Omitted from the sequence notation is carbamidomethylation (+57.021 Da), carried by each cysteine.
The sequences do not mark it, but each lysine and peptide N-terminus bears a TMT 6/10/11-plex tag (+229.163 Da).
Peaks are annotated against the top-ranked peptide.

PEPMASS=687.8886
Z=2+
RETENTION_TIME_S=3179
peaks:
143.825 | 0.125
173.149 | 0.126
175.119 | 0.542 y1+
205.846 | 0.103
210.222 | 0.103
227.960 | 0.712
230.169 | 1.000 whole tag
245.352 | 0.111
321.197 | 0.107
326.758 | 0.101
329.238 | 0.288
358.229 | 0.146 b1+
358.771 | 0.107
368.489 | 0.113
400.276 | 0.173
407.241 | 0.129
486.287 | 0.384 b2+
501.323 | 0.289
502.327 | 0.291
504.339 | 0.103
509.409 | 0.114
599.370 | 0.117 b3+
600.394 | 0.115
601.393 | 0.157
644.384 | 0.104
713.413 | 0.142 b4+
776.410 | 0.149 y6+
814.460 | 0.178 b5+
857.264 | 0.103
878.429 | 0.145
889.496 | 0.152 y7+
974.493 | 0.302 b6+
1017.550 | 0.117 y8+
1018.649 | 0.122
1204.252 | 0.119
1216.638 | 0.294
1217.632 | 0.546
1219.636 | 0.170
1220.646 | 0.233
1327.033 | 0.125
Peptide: QQLNTCLIR - 0.99
Molecular formula: C55[13C]4H104N17[15N]O17S | Source protein: Probable peptidyl-tRNA hydrolase 2 (CG1307, O97067) | Precursor neutral mass: 1373.763 Da

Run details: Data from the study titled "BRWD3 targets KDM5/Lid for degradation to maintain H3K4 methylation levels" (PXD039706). This one is from Drosophila melanogaster. Conditions of this sample: material: embryos; time: 18-24 h after egg laying; extract: anti-HA immunoprecipitation; mixed conditions: BRWD3-HA IP and Oregon-R control IP, 3 replicates each. Enzyme: trypsin. Instrument: Orbitrap Fusion (fragmentation by HCD).